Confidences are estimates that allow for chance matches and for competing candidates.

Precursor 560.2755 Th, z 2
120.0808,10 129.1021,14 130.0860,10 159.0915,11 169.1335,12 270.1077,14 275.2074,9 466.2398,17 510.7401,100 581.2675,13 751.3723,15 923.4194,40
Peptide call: VPGDGIDGYAR
Assignment confidence: 50%
Other possibilities: VPGDGLDGYAR 50%
The sequence fits with Ile and with Leu.
Ion assignments, assuming the first: 169.1335 (a2+) | 270.1077 (int(PGD)) | 466.2398 (y4+) | 510.7401 (y10++) | 581.2675 (y5+) | 751.3723 (y7+) | 923.4194 (y9+)

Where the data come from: Protein cleavage by trypsin. Instrument = Orbitrap Astral.